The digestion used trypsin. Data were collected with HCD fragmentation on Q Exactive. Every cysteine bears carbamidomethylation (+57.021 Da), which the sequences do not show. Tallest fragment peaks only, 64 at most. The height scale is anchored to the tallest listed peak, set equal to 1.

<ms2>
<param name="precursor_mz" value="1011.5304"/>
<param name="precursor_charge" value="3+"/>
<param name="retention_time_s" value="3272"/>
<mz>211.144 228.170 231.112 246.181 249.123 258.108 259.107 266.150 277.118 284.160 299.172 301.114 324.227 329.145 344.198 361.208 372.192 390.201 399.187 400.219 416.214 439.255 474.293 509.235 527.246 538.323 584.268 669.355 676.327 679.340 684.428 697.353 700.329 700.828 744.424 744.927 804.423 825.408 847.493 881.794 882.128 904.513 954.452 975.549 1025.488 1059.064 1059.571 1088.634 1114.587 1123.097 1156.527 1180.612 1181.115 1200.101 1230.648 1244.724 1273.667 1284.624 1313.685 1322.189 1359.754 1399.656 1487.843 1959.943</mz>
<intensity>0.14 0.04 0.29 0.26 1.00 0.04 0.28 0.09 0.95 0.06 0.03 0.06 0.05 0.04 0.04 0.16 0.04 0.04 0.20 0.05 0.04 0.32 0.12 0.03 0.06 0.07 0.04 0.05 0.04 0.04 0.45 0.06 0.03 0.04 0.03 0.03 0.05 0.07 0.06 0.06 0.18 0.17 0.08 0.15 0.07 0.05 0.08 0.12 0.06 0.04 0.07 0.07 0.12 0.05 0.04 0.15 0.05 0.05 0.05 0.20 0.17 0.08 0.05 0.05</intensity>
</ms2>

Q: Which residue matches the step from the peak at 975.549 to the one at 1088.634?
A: Subtraction gives 113.085, which matches the residue mass of leucine or isoleucine (L/I) (113.084).

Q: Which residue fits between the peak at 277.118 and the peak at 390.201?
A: Peak-to-peak difference 113.083; matches leucine or isoleucine (L/I), residue mass 113.084.

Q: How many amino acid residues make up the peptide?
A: Peptide length = 28 residues.

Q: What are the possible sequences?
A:
- EFIPSVDQGLQEAMKN[+0.9840]GVLAGYPLIDVK (very strong)

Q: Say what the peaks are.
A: int IP 211.144 | y2-H2O 228.170 | y2 246.181 | a2 249.123 | int QE 258.108 | b2-H2O 259.107 | int PSV-H2O 266.150 | b2 277.118 | int PSV 284.160 | int QGL 299.172 | int DQG 301.114 | int PLI 324.227 | int QEA 329.145 | y3 361.208 | b3-H2O 372.192 | b3 390.201 | int PSVD 399.187 | int KN[+0.9840]GV 400.219 | int PLID 439.255 | y4 474.293 | int PSVDQ 527.246 | int PLIDV 538.323 | int PSVDQG 584.268 | y6 684.428 | y14++ 744.424 | y14++ 13C 744.927 | y7 847.493 | y25+++ 881.794 | y25+++ 13C 882.128 | y8 904.513 | y9 975.549 | y20++ 1059.064 | y20++ 13C 1059.571 | y10 1088.634 | y21-NH3++ 1114.587 | y21++ 1123.097 | y22++ 1180.612 | y22++ 13C 1181.115 | y12 1244.724 | y24++ 1273.667 | y25-NH3++ 1313.685 | y25++ 1322.189 | y13 1359.754 | y14 1487.843